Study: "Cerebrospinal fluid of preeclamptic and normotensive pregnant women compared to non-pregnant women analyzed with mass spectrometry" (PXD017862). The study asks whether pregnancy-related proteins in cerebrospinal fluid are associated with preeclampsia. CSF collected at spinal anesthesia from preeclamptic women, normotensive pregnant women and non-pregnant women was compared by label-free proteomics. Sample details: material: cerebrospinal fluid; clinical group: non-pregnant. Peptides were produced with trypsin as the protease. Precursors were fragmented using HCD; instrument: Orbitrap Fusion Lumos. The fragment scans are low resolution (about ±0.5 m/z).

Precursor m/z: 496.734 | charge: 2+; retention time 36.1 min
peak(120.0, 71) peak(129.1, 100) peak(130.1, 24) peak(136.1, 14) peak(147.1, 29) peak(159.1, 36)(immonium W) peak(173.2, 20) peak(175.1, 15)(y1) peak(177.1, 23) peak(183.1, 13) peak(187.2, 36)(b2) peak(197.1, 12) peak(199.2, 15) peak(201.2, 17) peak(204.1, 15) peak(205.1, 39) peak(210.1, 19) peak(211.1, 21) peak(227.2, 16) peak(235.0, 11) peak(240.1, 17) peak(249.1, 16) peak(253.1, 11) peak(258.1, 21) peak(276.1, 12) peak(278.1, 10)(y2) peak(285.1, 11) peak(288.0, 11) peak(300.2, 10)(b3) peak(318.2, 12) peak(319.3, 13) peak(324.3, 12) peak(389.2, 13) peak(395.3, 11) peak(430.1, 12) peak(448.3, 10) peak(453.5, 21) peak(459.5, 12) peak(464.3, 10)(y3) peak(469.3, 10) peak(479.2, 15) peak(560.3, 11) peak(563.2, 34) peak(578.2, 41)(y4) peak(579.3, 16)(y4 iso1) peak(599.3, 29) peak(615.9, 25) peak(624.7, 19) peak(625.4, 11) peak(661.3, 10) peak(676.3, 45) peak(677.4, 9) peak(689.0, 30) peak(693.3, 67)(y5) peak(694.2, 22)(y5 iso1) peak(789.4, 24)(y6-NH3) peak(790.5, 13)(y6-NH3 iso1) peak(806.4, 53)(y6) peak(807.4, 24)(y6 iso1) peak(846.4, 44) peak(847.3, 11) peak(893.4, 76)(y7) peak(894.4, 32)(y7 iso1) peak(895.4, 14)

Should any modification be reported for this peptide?
Modifications to report: none.

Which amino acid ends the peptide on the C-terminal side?
That is arginine (R).

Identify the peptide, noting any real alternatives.
VSIDNWCR (0.99)